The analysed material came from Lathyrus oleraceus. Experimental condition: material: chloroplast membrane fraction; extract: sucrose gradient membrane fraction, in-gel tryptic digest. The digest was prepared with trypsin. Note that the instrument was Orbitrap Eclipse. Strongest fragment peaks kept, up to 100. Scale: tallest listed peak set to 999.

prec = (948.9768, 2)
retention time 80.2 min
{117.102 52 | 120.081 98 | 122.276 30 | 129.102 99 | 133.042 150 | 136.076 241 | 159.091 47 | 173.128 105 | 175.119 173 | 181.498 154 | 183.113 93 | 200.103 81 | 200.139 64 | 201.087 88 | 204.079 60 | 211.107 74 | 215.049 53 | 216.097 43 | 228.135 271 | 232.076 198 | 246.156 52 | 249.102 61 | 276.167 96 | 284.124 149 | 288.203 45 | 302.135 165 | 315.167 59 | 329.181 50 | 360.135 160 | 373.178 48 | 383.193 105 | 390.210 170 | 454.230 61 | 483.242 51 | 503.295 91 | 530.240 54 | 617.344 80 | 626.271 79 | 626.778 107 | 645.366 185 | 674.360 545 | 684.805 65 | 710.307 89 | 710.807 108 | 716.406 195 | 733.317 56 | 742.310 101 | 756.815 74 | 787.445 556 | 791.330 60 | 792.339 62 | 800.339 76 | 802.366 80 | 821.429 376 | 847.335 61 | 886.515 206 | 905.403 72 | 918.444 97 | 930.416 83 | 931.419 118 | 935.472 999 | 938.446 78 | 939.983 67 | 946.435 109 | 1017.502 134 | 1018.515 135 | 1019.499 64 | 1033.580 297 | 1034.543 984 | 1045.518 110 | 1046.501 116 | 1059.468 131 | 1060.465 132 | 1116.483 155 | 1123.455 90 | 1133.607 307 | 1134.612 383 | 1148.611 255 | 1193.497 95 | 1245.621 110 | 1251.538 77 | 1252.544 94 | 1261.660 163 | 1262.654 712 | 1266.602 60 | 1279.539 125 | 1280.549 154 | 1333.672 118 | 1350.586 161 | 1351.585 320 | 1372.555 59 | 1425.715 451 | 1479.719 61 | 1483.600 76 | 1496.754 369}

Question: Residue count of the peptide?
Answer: Residue count: 19.

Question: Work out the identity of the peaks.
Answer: 120.081 imm F; 136.076 imm Y; 175.119 y1; 200.103 internal-AAG; 201.087 b2; 216.097 internal-AGS; 246.156 y2; 284.124 b3-H2O; 302.135 b3; 329.181 internal-AGSL; 383.193 b4-H2O; 454.230 b5-H2O; 645.366 y7; 716.406 y8; 787.445 y9; 886.515 y10; 1033.580 y11; 1148.611 y12; 1245.621 y13-NH3; 1262.654 y13; 1425.715 y14; 1479.719 y15-NH3; 1496.754 y15

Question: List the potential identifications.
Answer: AETVAYNDFVAAGSLAAAR
How sure: firm
Not ruled out: -
Apparently also in the isolation window: VQSWYHEEGYAC(+57.02)AQVVNFGNLNTR, charge 3, m/z 948.11; its peaks: 228.135 b2; 276.167 y2; 315.167 b3; 390.210 y3; 503.295 y4; 674.360 y6; 821.429 y7; 930.416 b7; 935.472 y8; 1034.543 y9; 1116.483 b9; 1133.607 y10; 1261.660 y11; 1279.539 b10; 1350.586 b11